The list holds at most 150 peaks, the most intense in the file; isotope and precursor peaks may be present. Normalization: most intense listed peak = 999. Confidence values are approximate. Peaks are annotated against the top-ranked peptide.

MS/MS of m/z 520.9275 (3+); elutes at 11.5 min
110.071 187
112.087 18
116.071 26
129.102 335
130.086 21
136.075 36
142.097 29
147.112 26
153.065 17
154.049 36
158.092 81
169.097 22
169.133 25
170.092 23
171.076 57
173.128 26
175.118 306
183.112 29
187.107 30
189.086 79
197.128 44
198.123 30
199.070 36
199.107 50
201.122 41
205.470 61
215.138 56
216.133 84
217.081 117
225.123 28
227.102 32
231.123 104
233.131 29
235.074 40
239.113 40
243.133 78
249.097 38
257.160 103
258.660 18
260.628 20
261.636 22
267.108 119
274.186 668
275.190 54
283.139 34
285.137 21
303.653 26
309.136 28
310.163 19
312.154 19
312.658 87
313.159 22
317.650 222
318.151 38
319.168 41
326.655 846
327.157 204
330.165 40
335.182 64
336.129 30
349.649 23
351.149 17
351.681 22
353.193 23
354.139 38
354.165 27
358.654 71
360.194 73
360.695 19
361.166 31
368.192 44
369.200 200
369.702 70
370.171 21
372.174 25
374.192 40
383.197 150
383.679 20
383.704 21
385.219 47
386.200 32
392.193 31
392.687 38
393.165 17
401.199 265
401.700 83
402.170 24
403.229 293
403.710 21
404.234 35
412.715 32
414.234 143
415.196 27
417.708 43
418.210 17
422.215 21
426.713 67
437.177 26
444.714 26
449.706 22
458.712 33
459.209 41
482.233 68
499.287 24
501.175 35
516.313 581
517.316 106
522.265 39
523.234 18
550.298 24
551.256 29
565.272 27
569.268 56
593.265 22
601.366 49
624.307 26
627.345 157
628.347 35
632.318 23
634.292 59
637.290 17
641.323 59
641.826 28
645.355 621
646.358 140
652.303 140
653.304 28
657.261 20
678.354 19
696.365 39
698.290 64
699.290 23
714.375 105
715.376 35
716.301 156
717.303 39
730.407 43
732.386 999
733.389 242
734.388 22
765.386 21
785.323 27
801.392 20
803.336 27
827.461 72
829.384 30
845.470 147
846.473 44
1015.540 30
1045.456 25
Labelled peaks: y6 732.39, y2 274.19, y5 645.36, y4 516.31, y1 175.12, y3 403.23, y6 isotope 733.39, imm H 110.07, y5-H2O 627.35, b6 716.30, y7 845.47, y7-H2O++ 414.23, b6-CH4SO 652.30, y5 isotope 646.36, internal-HE 267.11, internal-ES 217.08, y4 isotope 517.32, y6-H2O 714.38, y2-NH3 257.16, b2 216.13, y1-NH3 158.09, internal-ES-CO 189.09, internal-EL 243.13, y7-H2O 827.46, b6++ 358.65, b4 482.23, b3-H2O 335.18, b6-H2O 698.29, b5 569.27, internal-EL-CO 215.14, y2 isotope 275.19, b2-NH3 199.11, y3-H2O 385.22, y7 isotope 846.47, internal-IS 201.12, internal-SELE 459.21, internal-SM(ox) 235.07, internal-ISE 330.17, internal-HE-CO 239.11, b6 isotope 717.30, internal-HES 354.14, internal-HE-H2O 249.10, internal-ES-H2O 199.07, y3 isotope 404.23, y6-H2O isotope 715.38, internal-HESM(ox) 501.18, y5-H2O isotope 628.35, b8++ 458.71, y3-NH3 386.20, b7 829.38, y9-CH4SO 1015.54, internal-HES-H2O 336.13, b2-H2O 198.12, b5-H2O 551.26, internal-IS-H2O 183.11, b6-CH4SO isotope 653.30, internal-EL-H2O 225.12, b7++ 415.20, internal-ELE-H2O 354.17, internal-IS-CO 173.13, b9 1045.46, internal-ELE 372.17, y4-NH3 499.29, b3 353.19, b6-H2O isotope 699.29, b6-H2O++ 349.65, b8-H2O++ 449.71, y6 2nd isotope 734.39, b7-CH4SO 765.39, b5++ 285.14, a7 801.39, internal-ISE-H2O 312.15, imm R-NH3 112.09, b9++ 523.23, y4++ 258.66
Best match: SKHESM(ox)ISELEVR
Probability: 95%
Calculated mass: 1559.7614 Da | Explained intensity: 62% | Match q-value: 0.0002 | From protein: Myosin-11 (Myh11, O08638) | Position in protein: 1030-1042

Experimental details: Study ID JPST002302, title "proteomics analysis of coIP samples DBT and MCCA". The sample material stems from Mus musculus. Conditions of this sample: genotype: wild type; treatment: anti-MCCA antibody pull-down. Proteins were subjected to digestion with trypsin. Mass spectrometer Q Exactive, fragmentation HCD.